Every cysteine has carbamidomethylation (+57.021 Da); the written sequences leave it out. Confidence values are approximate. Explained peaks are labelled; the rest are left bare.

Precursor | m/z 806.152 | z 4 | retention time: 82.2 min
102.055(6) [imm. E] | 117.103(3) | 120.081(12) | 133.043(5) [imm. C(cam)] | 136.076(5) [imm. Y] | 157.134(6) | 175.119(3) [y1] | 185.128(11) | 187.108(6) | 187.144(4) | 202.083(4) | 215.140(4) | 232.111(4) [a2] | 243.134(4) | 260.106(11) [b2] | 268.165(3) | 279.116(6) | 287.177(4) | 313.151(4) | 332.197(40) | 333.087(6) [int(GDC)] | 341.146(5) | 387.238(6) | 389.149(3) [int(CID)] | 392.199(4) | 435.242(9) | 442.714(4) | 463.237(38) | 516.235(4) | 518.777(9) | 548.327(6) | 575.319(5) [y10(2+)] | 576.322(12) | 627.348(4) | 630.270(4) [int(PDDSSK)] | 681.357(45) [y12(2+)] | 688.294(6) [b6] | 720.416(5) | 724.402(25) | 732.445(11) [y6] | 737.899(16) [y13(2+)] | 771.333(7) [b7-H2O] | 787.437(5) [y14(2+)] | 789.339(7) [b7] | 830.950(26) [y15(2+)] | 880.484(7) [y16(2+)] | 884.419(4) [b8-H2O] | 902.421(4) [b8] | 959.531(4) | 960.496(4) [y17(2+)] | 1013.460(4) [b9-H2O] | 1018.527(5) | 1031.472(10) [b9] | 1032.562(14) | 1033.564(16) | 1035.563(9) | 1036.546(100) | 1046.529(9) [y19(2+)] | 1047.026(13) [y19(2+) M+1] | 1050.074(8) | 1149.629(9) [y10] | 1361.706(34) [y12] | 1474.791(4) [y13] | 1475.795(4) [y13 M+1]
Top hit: VCIDAETLEVGDCVSVIPDDSSKPLYLAR
ID confidence: 99%
PTMs: only the fixed ones | Matched intensity: 42% | Cleavages seen: 15 of 28 | Protein match: DNA (cytosine-5)-methyltransferase 1 (DNMT1, P26358) | Residues whose order the peaks leave open: V1-C2, I3-E6, G11-D12, P18-D19, D20-K23, P24-A28

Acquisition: The specimen is from Homo sapiens. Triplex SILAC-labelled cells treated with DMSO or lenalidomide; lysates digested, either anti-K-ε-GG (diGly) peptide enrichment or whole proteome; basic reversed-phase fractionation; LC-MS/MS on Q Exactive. Conditions of this sample: extract: whole proteome; method: triplex SILAC (light/medium/heavy), basic reversed-phase fractionation, Q Exactive; silac mix: light DMSO, medium lenalidomide 1 uM, heavy lenalidomide 10 uM; fraction: 06. Protease for the digest: trypsin. How were the ions fragmented? By HCD.